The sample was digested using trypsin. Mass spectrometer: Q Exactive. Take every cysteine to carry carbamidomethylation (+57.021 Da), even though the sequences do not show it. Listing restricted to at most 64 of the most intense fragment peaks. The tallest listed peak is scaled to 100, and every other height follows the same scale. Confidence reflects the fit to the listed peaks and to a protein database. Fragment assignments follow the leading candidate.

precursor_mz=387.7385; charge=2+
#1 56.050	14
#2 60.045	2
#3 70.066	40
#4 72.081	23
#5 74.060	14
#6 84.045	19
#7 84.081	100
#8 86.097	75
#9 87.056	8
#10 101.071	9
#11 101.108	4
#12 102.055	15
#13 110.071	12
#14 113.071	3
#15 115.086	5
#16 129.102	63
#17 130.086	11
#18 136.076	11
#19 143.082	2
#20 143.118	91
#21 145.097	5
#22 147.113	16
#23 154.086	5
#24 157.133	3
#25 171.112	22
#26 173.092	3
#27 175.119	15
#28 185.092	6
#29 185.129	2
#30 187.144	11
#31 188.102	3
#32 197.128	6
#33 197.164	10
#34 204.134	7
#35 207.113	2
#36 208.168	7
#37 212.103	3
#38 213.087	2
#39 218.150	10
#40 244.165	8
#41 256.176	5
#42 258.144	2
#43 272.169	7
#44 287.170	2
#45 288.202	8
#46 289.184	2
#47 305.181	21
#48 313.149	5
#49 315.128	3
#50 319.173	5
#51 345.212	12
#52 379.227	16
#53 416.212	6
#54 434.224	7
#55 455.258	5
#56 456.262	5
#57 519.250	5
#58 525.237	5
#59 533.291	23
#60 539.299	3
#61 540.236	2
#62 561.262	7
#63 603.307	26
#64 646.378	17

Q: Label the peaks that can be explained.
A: {"72.081": "imm(V)", "74.060": "imm(T)", "84.045": "imm(E-H2O)", "84.081": "imm(K-NH3)", "86.097": "imm(L/I)", "101.108": "a1", "102.055": "imm(E)", "129.102": "y1-H2O", "130.086": "y1-NH3", "147.113": "y1", "204.134": "y2", "258.144": "y5-H2O^2+", "287.170": "y3-H2O", "305.181": "y3", "379.227": "p-NH3^2+", "416.212": "y4-H2O", "434.224": "y4", "533.291": "y5", "646.378": "y6"}

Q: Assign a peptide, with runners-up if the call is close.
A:
1) KLVETGK [99%]

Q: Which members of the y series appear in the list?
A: y1, y2, y3, y4, y5 and y6.

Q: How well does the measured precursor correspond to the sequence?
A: -2.9 ppm, based on a calculated m/z of 387.7396.